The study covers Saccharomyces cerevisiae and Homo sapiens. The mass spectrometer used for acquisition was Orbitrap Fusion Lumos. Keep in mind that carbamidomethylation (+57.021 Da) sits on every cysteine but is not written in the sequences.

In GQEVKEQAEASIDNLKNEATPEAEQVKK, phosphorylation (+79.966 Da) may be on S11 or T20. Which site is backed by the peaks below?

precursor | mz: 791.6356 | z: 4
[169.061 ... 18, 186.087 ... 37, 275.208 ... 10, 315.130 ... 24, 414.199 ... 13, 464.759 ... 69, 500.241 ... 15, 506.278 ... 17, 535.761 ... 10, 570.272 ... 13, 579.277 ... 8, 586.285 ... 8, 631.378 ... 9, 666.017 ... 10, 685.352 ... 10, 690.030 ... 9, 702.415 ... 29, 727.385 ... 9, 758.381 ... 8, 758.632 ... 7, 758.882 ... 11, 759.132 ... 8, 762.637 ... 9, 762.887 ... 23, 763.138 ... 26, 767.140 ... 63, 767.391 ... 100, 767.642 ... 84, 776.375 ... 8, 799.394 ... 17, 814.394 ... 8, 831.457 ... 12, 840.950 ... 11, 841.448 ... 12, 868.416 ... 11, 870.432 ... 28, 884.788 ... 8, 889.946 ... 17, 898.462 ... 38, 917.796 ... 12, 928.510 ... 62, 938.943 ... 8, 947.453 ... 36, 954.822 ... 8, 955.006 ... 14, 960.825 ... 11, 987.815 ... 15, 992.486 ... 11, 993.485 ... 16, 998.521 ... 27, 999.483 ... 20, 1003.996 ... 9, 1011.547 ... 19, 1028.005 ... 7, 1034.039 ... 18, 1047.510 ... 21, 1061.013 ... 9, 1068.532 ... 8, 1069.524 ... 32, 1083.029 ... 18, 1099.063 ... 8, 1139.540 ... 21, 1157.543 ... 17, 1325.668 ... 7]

Result: site T20, GQEVKEQAEASIDNLKNEAT(ph)PEAEQVKK. The evidence from y15(2+) at 889.946, y16(2+) at 947.453 and b11 at 1157.543 fits T20 and not S11.

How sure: confident
Annotation:
275.208,y2 +KK
631.378,y5 +EQV
702.415,y6 +A
831.457,y7 +E
928.510,y8 +P
464.759,y8(2+)
776.375,y13(2+)
889.946,y15(2+) +NL
947.453,y16(2+) +D
1003.996,y17(2+) +I
1047.510,y18(2+) +S
1083.029,y19(2+) +A
993.485,y26(3+)
186.087,b2 +GQ
315.130,b3 +E
414.199,b4 +V
799.394,b7 +KEQ
870.432,b8 +A
999.483,b9 +E
500.241,b9(2+)
535.761,b10(2+) +A
1157.543,b11 +S
579.277,b11(2+)
992.486,b18(2+)
1028.005,b19(2+) +A
1011.547,y9-98
506.278,y9-98(2+)
1325.668,y12-98
727.385,y13-98(2+)
840.950,y15-98(2+)
898.462,y16-98(2+)
938.943,y16-17(2+)
955.006,y17-98(2+)
998.521,y18-98(2+)
1034.039,y19-98(2+)
169.061,b2-17
1139.540,b11-18
570.272,b11-18(2+)
1069.524,b20-98(2+)
767.140,prec-98(4+)
767.391,prec-98(4+)+i
767.642,prec-98(4+)+2i
841.448,y15-98(2+)+i